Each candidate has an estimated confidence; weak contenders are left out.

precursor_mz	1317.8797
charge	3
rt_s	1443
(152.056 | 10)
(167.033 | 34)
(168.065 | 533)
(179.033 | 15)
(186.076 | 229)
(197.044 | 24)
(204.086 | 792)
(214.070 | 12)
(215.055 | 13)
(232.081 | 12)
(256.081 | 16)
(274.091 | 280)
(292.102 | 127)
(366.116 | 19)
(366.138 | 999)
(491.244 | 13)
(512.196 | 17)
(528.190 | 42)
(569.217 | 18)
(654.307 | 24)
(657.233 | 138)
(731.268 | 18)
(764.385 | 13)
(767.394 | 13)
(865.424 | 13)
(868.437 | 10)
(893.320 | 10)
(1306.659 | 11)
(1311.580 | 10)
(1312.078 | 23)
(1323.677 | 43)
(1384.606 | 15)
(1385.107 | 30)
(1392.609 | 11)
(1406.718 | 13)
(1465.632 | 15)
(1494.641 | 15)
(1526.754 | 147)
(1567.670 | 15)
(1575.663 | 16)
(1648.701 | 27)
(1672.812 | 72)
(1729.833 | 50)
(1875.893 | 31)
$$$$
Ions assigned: {"491.244": "y4", "654.307": "y5 +Y", "767.394": "y6 +L", "868.437": "y7 +T", "168.065": "ox HexNAc-2H2O", "186.076": "ox HexNAc-H2O", "204.086": "ox HexNAc", "274.091": "ox NeuAc-H2O", "292.102": "ox NeuAc", "366.138": "ox HexHexNAc", "512.196": "ox HexHexNAcFuc", "528.190": "ox Hex2HexNAc", "657.233": "ox HexHexNAcNeuAc", "865.424": "Y2^2+", "1323.677": "Y0", "1526.754": "Y1", "1672.812": "Y1+Fuc", "1729.833": "Y2", "1875.893": "Y2+Fuc"}
ID: IVN(HexNAc6Hex6Fuc1NeuAc1)ETLYENTK
Assignment confidence: very likely, 90%
Elemental formula: C159H259N21O93 | Calculated monoisotopic mass: 3950.6183 Da | Precursor mass error: -0.3 ppm | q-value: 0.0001 | Stretches of unproven order: I1-E4, E8-K11

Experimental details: The proteins were cleaved with trypsin. Precursors were fragmented using HCD.